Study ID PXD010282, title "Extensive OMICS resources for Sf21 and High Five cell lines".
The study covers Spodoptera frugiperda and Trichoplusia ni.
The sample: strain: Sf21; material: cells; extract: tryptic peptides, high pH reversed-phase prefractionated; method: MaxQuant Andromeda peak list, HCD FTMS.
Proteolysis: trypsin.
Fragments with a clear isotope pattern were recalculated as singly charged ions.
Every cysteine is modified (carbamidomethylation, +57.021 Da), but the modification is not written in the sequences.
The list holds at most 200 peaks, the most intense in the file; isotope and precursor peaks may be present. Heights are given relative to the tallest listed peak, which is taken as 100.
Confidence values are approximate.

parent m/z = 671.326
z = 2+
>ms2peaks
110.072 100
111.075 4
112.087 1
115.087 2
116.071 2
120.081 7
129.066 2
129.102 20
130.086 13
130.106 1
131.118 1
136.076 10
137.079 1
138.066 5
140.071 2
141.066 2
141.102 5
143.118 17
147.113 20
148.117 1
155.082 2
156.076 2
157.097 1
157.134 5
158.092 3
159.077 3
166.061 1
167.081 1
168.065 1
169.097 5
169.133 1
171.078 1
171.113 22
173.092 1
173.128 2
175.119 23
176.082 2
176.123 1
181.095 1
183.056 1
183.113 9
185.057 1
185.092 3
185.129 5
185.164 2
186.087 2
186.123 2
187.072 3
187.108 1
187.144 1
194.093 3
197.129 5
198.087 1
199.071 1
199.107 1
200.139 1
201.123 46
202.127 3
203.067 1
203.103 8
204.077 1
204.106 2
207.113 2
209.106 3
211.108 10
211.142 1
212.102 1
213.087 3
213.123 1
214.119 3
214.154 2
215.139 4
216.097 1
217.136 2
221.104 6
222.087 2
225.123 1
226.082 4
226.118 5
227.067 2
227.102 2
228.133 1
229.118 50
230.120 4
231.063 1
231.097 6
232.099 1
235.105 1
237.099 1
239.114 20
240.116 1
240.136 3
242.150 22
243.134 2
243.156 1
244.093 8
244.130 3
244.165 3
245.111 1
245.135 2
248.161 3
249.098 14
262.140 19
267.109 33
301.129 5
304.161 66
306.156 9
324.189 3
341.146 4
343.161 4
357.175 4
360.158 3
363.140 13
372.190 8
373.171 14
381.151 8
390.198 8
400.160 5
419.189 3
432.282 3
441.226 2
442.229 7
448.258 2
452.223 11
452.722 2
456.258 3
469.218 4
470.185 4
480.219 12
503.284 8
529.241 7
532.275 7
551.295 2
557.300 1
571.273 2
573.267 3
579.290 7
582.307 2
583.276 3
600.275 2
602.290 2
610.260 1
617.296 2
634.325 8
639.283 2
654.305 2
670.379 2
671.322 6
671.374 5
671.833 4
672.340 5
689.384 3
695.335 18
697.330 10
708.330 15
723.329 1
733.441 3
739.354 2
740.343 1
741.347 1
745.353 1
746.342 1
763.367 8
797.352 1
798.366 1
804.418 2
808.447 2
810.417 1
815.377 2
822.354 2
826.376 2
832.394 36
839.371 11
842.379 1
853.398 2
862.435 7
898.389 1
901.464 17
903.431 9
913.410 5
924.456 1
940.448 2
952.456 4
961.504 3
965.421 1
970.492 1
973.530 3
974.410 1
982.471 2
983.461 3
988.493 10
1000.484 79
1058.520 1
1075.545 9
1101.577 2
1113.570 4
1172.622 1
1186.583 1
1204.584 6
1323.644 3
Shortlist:
- HENVVEMLQDK, probability 99%
Modifications: none
Molecular formula: C56H92N16O20S
Monoisotopic mass: 1340.6395 Da
Intensity explained: 35%
Backbone bonds with an ion: 10 of 10
Precursor neutral mass: 1340.637 Da
Stretches of unproven order: none
Explained peaks:
110.072: imm(H)
111.075: imm(H) iso1
129.102: y1-18
130.086: y1-17
130.106: y1-18 iso1
147.113: y1
148.117: y1 iso1
239.114: a2
240.116: a2 iso1
244.130: y2-18
245.111: y2-17
249.098: b2-18
262.140: y2
267.109: b2
343.161: int. ENV
357.175: int. LQD
360.158: int. VEM
363.140: b3-18
372.190: y3-18
373.171: y3-17
381.151: b3
390.198: y3
442.229: int. ENVV
452.223: a4
480.219: b4
503.284: y4
551.295: a5
579.290: b5
617.296: y5-17
634.325: y5
708.330: b6
745.353: y6-18
746.342: y6-17
763.367: y6
839.371: b7
862.435: y7
924.456: a8
952.456: b8
961.504: y8
1058.520: y9-17
1075.545: y9
1186.583: y10-18
1204.584: y10